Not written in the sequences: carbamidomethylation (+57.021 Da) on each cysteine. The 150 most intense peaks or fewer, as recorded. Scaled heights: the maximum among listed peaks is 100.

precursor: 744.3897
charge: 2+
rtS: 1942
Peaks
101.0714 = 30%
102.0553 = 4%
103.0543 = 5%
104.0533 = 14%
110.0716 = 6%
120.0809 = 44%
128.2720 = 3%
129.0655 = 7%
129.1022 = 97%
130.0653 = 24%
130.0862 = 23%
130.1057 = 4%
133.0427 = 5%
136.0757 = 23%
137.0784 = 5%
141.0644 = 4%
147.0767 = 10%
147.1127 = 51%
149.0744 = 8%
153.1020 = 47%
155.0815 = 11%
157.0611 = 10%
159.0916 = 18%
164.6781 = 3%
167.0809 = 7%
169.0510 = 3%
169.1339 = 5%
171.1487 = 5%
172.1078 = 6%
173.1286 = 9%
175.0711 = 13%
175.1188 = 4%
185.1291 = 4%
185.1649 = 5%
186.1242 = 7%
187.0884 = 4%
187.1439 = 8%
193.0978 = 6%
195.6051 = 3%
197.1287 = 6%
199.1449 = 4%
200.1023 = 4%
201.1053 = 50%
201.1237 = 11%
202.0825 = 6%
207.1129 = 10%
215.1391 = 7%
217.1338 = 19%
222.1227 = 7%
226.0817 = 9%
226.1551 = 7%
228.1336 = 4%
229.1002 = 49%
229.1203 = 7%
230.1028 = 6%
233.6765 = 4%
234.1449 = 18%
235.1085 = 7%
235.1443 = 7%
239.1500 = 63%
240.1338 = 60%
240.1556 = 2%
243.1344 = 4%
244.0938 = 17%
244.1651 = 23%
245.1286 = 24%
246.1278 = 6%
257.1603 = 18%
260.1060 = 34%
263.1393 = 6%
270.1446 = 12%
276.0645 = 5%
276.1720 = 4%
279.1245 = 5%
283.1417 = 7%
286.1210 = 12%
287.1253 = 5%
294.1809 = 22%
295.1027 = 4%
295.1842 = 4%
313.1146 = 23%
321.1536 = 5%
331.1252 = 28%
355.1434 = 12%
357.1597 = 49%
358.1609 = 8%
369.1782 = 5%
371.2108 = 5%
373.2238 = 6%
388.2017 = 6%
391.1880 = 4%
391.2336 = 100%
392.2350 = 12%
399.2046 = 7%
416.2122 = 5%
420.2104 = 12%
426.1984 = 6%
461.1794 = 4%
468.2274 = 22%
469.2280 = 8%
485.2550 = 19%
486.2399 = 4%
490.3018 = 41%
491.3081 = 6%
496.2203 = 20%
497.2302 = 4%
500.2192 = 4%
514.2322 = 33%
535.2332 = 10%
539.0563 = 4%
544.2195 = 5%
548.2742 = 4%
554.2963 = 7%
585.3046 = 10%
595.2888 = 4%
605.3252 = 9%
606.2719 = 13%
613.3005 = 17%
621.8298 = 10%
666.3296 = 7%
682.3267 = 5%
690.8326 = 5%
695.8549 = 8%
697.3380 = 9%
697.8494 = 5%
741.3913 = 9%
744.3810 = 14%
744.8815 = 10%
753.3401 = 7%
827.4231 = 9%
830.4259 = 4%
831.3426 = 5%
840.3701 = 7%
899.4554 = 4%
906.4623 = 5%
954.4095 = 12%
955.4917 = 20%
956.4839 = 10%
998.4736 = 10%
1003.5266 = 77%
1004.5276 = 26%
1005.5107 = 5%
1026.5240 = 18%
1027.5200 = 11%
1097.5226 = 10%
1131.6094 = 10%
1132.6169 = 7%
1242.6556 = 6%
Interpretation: PMQKPGMIDVPFK
Confidence: high
Modifications: none | Molecular formula: C68H110N16O17S2 | Bonds covered: 10 of 12 | Measured neutral mass: 1486.765 Da | Order not shown by the fragments: G6-I8
Peak identities:
101.0714	Imm-Q
104.0533	Imm-M
120.0809	Imm-F
129.1022	y1-H2O
130.0862	y1-NH3
130.1057	y1-H2O iso1
147.1127	y1
201.1053	a2
229.1002	b2
230.1028	b2 iso1
276.1720	y2-H2O
286.1210	internal PGM
287.1253	internal PGM iso1
294.1809	y2
295.1842	y2 iso1
357.1597	b3
358.1609	b3 iso1
373.2238	y3-H2O
388.2017	internal MQK
391.2336	y3
392.2350	y3 iso1
399.2046	internal PGMI
468.2274	b4-NH3
469.2280	b4-NH3 iso1
485.2550	b4
490.3018	y4
491.3081	y4 iso1
514.2322	internal PGMID
605.3252	y5
613.3005	internal PGMIDV
621.8298	y11-NH3++
695.8549	y12++
753.3401	b7-NH3
906.4623	y8
998.4736	b9
1003.5266	y9
1004.5276	y9 iso1
1131.6094	y10
1132.6169	y10 iso1
1242.6556	y11-NH3

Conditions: Organism: Salmo salar. Serum diluted in Tris/SDS buffer, reduced with DTT, FASP clean-up, iodoacetamide alkylation, trypsin digestion, C18 StageTip desalting; 60 min C18 nanoLC gradient, Q Exactive data-dependent top-12 HCD, label-free. The sample: material: blood serum. The sample was digested using trypsin. MS2 spectra: HCD, acquired on Q Exactive.